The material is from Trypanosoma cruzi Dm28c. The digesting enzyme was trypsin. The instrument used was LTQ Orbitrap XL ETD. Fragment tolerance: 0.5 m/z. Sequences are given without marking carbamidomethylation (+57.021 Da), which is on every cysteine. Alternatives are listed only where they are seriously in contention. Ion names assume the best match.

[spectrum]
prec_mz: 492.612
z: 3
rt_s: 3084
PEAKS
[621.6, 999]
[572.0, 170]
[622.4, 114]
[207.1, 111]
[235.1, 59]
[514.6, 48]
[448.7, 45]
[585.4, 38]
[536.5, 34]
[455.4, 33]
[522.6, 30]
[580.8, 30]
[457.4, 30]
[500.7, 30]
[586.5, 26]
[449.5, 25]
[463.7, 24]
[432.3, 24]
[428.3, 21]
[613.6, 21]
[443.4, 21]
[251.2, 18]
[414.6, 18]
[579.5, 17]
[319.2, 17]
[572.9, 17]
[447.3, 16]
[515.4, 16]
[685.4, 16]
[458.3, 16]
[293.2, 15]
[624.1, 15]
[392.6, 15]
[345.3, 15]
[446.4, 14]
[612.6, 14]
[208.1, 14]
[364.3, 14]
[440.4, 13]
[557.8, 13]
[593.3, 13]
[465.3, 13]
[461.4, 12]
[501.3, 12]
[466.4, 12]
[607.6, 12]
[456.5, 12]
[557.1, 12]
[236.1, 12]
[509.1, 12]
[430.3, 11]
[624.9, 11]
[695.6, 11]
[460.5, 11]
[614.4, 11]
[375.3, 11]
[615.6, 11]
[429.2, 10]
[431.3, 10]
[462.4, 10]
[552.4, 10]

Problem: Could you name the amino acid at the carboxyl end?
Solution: Arginine, written R.

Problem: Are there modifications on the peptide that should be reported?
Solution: None to report.

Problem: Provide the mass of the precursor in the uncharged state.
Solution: 1474.814 Da, the result of (m/z minus 1.00728) times 3.

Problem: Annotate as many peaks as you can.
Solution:
y11 2+ 621.6
y10 2+ 572.0
a2 207.1
b2 235.1
y9 2+ 514.6
y5 585.4
y8 2+ 457.4

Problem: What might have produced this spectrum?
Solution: SFVDNSLKPLISR (very strong, 99%)